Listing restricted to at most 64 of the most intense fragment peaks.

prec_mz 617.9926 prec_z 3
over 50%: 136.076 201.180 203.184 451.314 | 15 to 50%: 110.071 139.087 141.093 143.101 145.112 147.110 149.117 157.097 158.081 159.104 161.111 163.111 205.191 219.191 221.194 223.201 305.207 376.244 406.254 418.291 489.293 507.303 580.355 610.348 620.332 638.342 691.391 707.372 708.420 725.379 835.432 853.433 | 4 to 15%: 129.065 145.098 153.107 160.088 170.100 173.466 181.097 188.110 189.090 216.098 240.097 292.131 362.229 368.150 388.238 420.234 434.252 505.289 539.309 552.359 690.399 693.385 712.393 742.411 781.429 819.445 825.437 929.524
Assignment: (+304.21)-TTMSQYQQEK(+304.21) - high
PTMs: an iTRAQ 8-plex tag on the N-terminus and an iTRAQ 8-plex tag on K10 | Molecular formula: C65[13C]14H130N20[15N]2O26S | Monoisotopic mass: 1850.9658 Da | Precursor error: -5.3 ppm | Intensity explained: 34% | Bond coverage: 8 of 9
Fragment annotation: {"imm(Y)": 136.08, "b1": 406.25, "y1": 451.31, "b2-H2O": 489.29, "b2": 507.30, "y2": 580.36, "a3": 610.35, "b3-H2O": 620.33, "b3": 638.34, "y3-H2O": 690.40, "y3-NH3": 691.39, "y3": 708.42, "b4": 725.38, "y4-NH3": 819.45, "a5": 825.44, "b5": 853.43}

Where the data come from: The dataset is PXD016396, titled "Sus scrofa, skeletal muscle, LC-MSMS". Sample: Sus scrofa domesticus. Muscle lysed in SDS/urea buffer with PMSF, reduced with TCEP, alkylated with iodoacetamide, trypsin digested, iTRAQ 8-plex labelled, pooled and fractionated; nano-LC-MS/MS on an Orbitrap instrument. Sample conditions: run type: fraction series; strain: Duroc x Landrace x Large White crossbred; material: longissimus dorsi skeletal muscle; multiplexed diets: control (1.31% lysine), lysine deficiency (0.83% lysine), lysine rescue, pooled reference; fraction: 10. enzyme=trypsin. The mass spectrometer used was Orbitrap Fusion, with HCD as the fragmentation method.